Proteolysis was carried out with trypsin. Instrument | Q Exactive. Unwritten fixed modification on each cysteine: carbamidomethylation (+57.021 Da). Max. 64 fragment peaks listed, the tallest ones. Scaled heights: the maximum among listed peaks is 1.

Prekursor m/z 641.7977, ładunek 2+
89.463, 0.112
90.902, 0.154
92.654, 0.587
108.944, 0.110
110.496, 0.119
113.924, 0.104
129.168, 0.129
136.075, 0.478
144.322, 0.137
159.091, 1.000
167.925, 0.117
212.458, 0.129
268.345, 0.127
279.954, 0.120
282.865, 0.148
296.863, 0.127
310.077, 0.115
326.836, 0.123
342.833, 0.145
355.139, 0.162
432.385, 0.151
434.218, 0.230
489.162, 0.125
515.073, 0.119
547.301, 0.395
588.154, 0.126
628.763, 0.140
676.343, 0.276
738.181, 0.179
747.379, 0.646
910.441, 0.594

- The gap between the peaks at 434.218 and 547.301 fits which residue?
  Observed 113.083, residue mass 113.084, matched to leucine or isoleucine (L/I).

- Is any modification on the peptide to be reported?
  No modifications to list.

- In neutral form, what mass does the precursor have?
  1281.581 Da, from (m/z − 1.00728) × 2.

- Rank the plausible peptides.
  - EGWYAELGAMR | almost certain, 99%

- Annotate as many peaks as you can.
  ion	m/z
immonium Y	136.075
immonium W	159.091
b3-H2O	355.139
y4	434.218
y5	547.301
y6	676.343
y7	747.379
y8	910.441

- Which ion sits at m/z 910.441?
  Peak m/z 910.441 -> y8: the last 8 residues (YAELGAMR), charge 1+.

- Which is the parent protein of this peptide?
  Amine oxidase (LOC115589981, A0A671U7Z9), residues 121 to 131 (not unique: other genes encoding it, 1).

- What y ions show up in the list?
  y4, y5, y6, y7 and y8.